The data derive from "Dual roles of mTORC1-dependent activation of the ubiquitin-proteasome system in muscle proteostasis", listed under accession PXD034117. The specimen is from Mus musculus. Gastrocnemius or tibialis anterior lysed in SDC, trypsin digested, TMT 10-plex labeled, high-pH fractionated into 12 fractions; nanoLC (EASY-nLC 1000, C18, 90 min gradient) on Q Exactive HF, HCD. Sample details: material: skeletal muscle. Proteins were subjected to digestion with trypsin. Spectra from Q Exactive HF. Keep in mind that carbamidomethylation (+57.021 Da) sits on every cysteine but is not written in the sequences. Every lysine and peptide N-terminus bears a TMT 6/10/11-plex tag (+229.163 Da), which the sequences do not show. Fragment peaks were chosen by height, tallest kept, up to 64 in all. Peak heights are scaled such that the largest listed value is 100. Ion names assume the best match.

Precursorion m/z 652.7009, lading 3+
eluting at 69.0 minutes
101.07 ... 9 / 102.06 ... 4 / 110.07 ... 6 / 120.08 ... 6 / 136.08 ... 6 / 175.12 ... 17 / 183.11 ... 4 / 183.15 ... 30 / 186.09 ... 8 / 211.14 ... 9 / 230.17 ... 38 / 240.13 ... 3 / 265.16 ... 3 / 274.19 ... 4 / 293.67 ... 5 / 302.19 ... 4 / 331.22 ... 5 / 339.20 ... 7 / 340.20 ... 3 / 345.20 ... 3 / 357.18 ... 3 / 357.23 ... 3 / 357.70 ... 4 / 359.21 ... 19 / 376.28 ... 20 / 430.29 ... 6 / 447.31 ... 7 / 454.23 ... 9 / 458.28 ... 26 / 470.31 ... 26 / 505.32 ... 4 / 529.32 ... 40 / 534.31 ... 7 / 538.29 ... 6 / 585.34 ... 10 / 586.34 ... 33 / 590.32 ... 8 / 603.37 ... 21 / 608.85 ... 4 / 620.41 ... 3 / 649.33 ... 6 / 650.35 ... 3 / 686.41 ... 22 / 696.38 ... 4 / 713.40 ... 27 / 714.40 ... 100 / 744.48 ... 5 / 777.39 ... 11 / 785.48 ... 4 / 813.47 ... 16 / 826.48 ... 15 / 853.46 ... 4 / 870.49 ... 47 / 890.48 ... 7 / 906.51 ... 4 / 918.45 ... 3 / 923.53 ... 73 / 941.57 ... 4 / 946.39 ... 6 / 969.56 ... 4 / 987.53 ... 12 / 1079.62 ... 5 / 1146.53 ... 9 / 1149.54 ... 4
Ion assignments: y1+ +R = 175.12; y2+ +V = 274.19; y4+ +LM[+15.9949] = 534.31; y5+ +D = 649.33; y6+ +Q = 777.39; y7+ +L = 890.48; y8+ +P = 987.53; b1+ +E = 359.21; b2+ +V = 458.28; b3+ +A = 529.32; b4+ +G = 586.34; b5+ +Q = 714.40; b6+ +V = 813.47; b7+ +G = 870.49; b8+ +V = 969.56; y3-CH4SO+ = 357.23; y4-CH4SO+ = 470.31; y5-CH4SO+ = 585.34; y6-CH4SO+ = 713.40; y7-CH4SO+ = 826.48; y8-CH4SO+ = 923.53; y10-CH4SO+ = 1079.62; b7-NH3+ = 853.46; a1+ = 331.22; a2+ = 430.29; a5+ = 686.41; a6+ = 785.48; a8+ = 941.57; internal-PL-CO = 183.15; internal-GQ = 186.09; internal-PL = 211.14; internal-PLQ = 339.20; internal-LQD = 357.18; internal-PLQD = 454.23; Imm-Q = 101.07; Imm-E = 102.06; tag ion = 230.17
Best hit: EVAGQVGVPLQDLM[+15.9949]VR - very strong
Modifications: oxidation on M14 | Formula: C82[13C]4H147N22[15N]O26S | Monoisotopic mass: 1955.0713 Da | Share of listed intensity explained: 81% | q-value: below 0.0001 | Precursor neutral mass: 1955.081 Da